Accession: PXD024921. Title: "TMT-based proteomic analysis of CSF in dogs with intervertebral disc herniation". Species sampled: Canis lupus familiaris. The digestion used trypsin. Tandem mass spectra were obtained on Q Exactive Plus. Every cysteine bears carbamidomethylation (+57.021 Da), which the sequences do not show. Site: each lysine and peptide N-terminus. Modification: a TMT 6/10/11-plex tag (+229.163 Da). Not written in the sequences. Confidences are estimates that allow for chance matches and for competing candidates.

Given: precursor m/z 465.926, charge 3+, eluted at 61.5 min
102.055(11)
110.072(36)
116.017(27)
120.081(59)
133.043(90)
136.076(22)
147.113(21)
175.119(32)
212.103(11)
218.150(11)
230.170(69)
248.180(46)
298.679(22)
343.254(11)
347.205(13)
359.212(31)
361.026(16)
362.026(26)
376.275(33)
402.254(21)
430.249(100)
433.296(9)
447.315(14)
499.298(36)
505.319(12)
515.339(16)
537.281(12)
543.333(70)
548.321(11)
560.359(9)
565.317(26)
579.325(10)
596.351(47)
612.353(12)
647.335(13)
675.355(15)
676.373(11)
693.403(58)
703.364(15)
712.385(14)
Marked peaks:
- y1, 175.119
- y4, 499.298
- y5, 596.351
- y5^2+, 298.679
- y6, 693.403
- y6^2+, 347.205
- b1, 359.212
- b2, 430.249
- b3, 543.333
- b4, 703.364
- y5-NH3, 579.325
- y6-NH3, 676.373
- a2, 402.254
- a3, 515.339
- internal-PN, 212.103
- E immonium, 102.055
- C(cam) immonium, 133.043
- whole tag, 230.170
Best candidate: EALCPPPNIR
P(correct): 0.99
Other possibilities: none
Chemical formula: C58[13C]4H103N16[15N]O17S
Bonds covered: 7 of 9
Protein: Complement factor H (CFH, A0A8C0S2A6)
Location: 264-273
Protein's organism: Canis lupus
Stretches of unproven order: P7-I9